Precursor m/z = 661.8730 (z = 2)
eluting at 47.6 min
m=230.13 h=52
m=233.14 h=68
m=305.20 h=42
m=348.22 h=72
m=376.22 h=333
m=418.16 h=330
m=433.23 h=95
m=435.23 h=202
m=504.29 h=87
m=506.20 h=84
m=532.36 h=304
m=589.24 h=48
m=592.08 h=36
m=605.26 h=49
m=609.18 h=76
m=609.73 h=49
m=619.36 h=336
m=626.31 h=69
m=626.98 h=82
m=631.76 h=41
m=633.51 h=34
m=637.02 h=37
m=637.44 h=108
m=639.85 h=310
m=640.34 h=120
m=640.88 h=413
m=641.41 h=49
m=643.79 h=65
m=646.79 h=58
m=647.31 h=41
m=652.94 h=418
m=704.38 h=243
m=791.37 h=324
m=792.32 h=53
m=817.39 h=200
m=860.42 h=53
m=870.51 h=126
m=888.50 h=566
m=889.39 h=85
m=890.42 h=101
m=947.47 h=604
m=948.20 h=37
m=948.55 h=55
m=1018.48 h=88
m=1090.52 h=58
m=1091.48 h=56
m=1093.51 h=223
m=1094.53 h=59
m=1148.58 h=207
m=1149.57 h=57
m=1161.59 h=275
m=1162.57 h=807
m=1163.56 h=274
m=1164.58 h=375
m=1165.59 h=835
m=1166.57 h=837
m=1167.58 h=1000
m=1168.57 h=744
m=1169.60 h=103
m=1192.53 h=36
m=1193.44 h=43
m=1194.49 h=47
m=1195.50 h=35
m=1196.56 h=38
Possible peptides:
- (+304.21)-AGVSPTAPYR [confident, 99%]
PTMs: a TMTpro tag on the N-terminus
Calculated mass: 1321.7315 Da
Precursor mass error: -0.0 ppm
Share of listed intensity explained: 39%
Bond coverage: 7 of 9
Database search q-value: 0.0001
From protein: Putative transcriptional regulator, TetR family (KY5_6647c, A0A291QJP8)
Neutral mass: 1321.731 Da
Assignments:
m=230.13 h=52 n/a
m=233.14 h=68 n/a
m=305.20 h=42 n/a
m=348.22 h=72 a1
m=376.22 h=333 b1
m=418.16 h=330 y3-NH3
m=433.23 h=95 b2
m=435.23 h=202 y3
m=504.29 h=87 a3
m=506.20 h=84 y4
m=532.36 h=304 b3
m=589.24 h=48 y5-H2O
m=592.08 h=36 n/a
m=605.26 h=49 n/a
m=609.18 h=76 n/a
m=609.73 h=49 n/a
m=619.36 h=336 b4
m=626.31 h=69 n/a
m=626.98 h=82 n/a
m=631.76 h=41 n/a
m=633.51 h=34 n/a
m=637.02 h=37 n/a
m=637.44 h=108 n/a
m=639.85 h=310 n/a
m=640.34 h=120 n/a
m=640.88 h=413 n/a
m=641.41 h=49 n/a
m=643.79 h=65 n/a
m=646.79 h=58 n/a
m=647.31 h=41 n/a
m=652.94 h=418 precursor-H2O^2+
m=704.38 h=243 y6
m=791.37 h=324 y7
m=792.32 h=53 y7 M+1
m=817.39 h=200 b6
m=860.42 h=53 a7
m=870.51 h=126 b7-H2O
m=888.50 h=566 b7
m=889.39 h=85 b7 M+1
m=890.42 h=101 y8
m=947.47 h=604 y9
m=948.20 h=37 n/a
m=948.55 h=55 n/a
m=1018.48 h=88 n/a
m=1090.52 h=58 n/a
m=1091.48 h=56 n/a
m=1093.51 h=223 n/a
m=1094.53 h=59 n/a
m=1148.58 h=207 b9
m=1149.57 h=57 b9 M+1
m=1161.59 h=275 n/a
m=1162.57 h=807 n/a
m=1163.56 h=274 n/a
m=1164.58 h=375 n/a
m=1165.59 h=835 n/a
m=1166.57 h=837 n/a
m=1167.58 h=1000 n/a
m=1168.57 h=744 n/a
m=1169.60 h=103 n/a
m=1192.53 h=36 n/a
m=1193.44 h=43 n/a
m=1194.49 h=47 n/a
m=1195.50 h=35 n/a
m=1196.56 h=38 n/a

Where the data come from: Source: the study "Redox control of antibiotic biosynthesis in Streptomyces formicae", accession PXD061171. Sample organism: Streptomyces formicae. Biomass from SFM agar (5 days, cellophane) lysed in SDS, chloroform/methanol precipitation, trypsin digestion in SDC, TMT16plex labelling, pooled, high-pH reversed-phase fractionation, LC-MS/MS on Orbitrap Eclipse. Conditions of this sample: material: whole-cell biomass; medium: SFM agar; time: 5 days growth. Cleavage enzyme: trypsin. Spectra from Orbitrap Eclipse, fragmentation method CID. MS2 resolution: low (0.5 m/z tolerance).